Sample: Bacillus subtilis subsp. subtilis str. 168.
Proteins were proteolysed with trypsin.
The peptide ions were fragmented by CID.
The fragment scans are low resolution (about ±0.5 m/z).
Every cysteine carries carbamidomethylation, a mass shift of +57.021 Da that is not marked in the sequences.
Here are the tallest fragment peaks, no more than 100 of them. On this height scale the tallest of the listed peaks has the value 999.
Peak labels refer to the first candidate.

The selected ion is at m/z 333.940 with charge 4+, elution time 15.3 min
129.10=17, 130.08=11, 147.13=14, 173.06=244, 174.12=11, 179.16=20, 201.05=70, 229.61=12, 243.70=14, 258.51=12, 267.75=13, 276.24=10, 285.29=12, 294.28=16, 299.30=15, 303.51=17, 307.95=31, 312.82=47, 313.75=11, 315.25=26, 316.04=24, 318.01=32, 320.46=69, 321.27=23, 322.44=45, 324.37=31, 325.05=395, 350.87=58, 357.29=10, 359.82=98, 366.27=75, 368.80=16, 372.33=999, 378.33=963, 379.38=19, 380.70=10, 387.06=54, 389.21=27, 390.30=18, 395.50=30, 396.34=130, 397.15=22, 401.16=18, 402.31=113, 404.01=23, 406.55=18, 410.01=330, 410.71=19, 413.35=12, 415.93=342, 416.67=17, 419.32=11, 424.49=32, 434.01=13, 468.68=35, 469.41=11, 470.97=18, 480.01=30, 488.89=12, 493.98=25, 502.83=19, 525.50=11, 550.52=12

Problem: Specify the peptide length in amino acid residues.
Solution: Its length is 11 residues.

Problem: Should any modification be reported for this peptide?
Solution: No modification to report.

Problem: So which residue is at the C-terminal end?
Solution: Lysine, i.e. K.

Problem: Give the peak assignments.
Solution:
- 324.37: y5²⁺
- 359.82: y6²⁺ +A
- 424.49: y7²⁺ +E
- 378.33: y9³⁺ +RE
- 201.05: b2 +SL
- 396.34: b10³⁺
- 173.06: a2

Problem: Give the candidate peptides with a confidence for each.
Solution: SLREEALHLHK
Assignment confidence: 99%

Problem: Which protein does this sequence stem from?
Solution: Bifunctional malic/malolactic enzyme (ytsJ, O34962), residues 2 to 12.